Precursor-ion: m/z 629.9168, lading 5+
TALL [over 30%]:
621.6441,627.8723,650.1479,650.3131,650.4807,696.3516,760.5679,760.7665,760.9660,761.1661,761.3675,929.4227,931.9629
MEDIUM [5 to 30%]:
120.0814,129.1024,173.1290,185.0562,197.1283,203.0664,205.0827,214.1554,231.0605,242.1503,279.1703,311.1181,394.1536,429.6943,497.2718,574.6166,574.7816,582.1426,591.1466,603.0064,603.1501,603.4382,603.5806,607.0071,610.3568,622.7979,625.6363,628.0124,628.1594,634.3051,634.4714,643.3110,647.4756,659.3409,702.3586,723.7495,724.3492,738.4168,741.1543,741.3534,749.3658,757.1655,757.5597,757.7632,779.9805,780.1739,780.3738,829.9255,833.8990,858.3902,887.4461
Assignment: DDTTPKEAAIQLPVC[+57.0215]KKEDEKSEKSIDA
Est. probability: 0.90
Molecular formula: C132H221N35O51S | Calculated monoisotopic mass: 3144.5496 Da | Mass error: -0.6 ppm | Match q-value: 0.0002 | From protein: RNA helicase (LOC113502214, A0A7E5WGD4) | Residues whose order the peaks leave open: T3-A8, I10-Q11, P13-V14, C15-K21, S22-I26, D27-A28
Peak labels: y2 205.0827, y7 749.3658, y14^2+ 833.8990, y16^2+ 931.9629, y16^3+ 621.6441, y17^3+ 659.3409, b2 231.0605, b8 858.3902, b8^2+ 429.6943, b9 929.4227, a2 203.0664

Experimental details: The origin of the sample is Trichoplusia ni. Sample conditions: strain: High Five cells; material: purified recombinant human UBR4/KCMF1/CALM1 complex with copurified insect proteins; extract: HisTrap affinity and size-exclusion purification. Digest: Asp-N. The peptide ions were fragmented by HCD; the mass spectrometer was Orbitrap Exploris 480.